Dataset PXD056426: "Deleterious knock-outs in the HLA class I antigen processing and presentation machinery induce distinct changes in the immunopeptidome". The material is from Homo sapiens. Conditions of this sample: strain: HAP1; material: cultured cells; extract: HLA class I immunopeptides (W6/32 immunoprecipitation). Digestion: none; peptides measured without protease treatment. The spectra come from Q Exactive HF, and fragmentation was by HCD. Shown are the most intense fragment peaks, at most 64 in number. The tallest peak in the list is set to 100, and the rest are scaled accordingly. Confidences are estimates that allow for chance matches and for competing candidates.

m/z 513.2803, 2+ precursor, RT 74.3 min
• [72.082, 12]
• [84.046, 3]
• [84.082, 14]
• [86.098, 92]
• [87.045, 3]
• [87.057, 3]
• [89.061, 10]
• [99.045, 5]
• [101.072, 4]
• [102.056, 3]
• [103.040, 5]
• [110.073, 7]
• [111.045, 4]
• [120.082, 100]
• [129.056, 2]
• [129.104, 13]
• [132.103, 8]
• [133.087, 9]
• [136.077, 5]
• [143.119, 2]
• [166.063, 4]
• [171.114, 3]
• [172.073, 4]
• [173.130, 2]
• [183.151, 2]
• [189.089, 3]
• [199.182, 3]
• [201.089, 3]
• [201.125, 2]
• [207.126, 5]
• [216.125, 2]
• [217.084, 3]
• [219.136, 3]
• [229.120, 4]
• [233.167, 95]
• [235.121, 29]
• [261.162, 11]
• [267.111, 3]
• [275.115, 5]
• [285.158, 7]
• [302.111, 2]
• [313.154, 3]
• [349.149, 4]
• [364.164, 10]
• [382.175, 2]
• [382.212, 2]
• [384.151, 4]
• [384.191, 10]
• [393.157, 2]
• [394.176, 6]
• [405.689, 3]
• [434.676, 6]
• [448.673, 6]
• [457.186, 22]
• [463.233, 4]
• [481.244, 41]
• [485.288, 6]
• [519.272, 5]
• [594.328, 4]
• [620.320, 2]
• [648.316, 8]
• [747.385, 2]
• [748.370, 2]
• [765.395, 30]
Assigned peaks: 384.19 [y(3) +HEV] | 481.24 [y(4) +P] | 594.33 [y(5) +L] | 765.40 [y(7) +GN] | 261.16 [b(2) +FI] | 229.12 [y(2)-H2O] | 463.23 [y(4)-H2O] | 747.39 [y(7)-H2O] | 748.37 [y(7)-NH3] | 233.17 [a(2)] | 143.12 [IG-CO internal] | 171.11 [IG internal] | 172.07 [GN internal] | 207.13 [PH-CO internal] | 235.12 [PH internal] | 267.11 [HE internal] | 285.16 [IGN internal] | 364.16 [PHE internal] | 382.21 [GNLP internal] | 72.08 [imm V] | 84.05 [imm E-H2O] | 86.10 [imm L/I] | 87.06 [imm N] | 102.06 [imm E] | 110.07 [imm H] | 120.08 [imm F]
Putative peptide: FIGNLPHEV (very strong, 99%)
Mods: none; Formula: C48H72N12O13; Matched intensity: 71%; Source protein: Ras GTPase-activating protein-binding protein 1 (G3BP1, Q13283); Organism: Homo sapiens; Measured neutral mass: 1024.546 Da; Stretches of unproven order: F1-I2, G3-N4, H7-V9